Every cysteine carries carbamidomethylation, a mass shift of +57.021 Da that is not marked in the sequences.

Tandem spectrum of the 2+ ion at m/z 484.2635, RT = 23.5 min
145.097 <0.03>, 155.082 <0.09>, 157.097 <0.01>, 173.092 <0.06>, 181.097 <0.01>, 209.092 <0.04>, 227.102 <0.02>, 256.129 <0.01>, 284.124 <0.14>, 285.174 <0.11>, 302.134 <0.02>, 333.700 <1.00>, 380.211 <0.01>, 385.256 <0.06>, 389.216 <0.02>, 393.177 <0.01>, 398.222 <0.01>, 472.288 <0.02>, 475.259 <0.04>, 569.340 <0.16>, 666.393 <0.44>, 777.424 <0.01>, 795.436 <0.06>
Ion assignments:
145.097	a2
155.082	b2-H2O
173.092	b2
209.092	internal EP-H2O
227.102	internal EP
284.124	b3-H2O
285.174	y5^2+
302.134	b3
333.700	y6^2+
385.256	y3
389.216	y7-H2O^2+
398.222	y7^2+
472.288	y4
475.259	p-H2O^2+
569.340	y5
666.393	y6
777.424	y7-H2O
795.436	y7
Matches:
#1 ATEPPSPLR	firm, 99%
Modified residues: none
Formula: C42H70N12O14
Error: -1.0 ppm
Intensity explained: 98%
Bonds covered: 5 of 8
Precursor neutral mass: 966.512 Da
Residues the ladder does not order: A1-T2, P7-R9

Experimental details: Sample details: run type: standard. How were the ions fragmented? By HCD. Source: synthetic peptides.